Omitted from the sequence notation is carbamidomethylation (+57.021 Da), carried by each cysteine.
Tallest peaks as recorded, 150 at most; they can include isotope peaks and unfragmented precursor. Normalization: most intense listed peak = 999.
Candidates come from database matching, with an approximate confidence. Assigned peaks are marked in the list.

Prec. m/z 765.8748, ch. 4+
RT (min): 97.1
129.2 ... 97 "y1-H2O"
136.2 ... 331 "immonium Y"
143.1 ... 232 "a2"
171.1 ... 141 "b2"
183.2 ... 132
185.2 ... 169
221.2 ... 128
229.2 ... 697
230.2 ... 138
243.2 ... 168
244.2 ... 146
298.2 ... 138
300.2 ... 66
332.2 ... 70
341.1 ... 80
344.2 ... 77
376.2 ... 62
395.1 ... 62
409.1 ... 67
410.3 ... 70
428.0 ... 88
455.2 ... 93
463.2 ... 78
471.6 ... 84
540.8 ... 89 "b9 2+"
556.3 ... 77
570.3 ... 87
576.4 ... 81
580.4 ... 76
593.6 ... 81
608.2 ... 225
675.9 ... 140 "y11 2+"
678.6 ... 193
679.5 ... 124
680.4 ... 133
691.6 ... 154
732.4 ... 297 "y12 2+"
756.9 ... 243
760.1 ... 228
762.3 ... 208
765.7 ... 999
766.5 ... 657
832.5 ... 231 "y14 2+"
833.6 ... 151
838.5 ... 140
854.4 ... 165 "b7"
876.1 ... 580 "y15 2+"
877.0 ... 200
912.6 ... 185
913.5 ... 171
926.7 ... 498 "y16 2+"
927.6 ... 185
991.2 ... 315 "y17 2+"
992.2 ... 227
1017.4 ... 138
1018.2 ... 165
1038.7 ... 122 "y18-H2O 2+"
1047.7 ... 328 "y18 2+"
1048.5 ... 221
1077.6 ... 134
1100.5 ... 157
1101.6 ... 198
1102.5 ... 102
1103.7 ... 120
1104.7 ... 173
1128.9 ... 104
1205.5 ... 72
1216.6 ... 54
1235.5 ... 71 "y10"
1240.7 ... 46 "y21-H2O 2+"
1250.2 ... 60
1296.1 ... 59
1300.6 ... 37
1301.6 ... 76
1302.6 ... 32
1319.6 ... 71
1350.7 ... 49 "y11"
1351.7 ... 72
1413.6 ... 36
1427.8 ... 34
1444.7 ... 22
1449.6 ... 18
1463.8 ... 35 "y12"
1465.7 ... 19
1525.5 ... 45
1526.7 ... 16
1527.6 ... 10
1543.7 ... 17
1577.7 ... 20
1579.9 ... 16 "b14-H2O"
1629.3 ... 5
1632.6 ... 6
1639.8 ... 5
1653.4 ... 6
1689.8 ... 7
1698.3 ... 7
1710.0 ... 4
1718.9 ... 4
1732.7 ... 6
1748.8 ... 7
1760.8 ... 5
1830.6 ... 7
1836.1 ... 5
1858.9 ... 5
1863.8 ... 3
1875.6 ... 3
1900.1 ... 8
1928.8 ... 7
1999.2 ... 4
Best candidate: AVYDNQYLLETSSLLDYEGTKEFSFK (90%)
Modifications: none
Elemental formula: C140H206N30O47
Calculated mass: 3059.4652 Da
Explained intensity: 28%
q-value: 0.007
Neutral mass: 3059.470 Da

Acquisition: Origin (species): Mus musculus. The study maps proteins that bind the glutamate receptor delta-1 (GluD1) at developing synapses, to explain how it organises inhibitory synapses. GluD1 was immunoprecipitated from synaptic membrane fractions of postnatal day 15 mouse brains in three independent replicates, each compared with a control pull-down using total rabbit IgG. Sample details: strain: Swiss; material: brain synaptic membrane fraction; time: postnatal day 15; extract: immunoprecipitation, on-bead tryptic digest. Proteolysis: trypsin. The instrument in this experiment was Orbitrap Fusion Lumos; ions were fragmented by HCD. Fragments were measured at unit resolution, so match them within 0.5 m/z.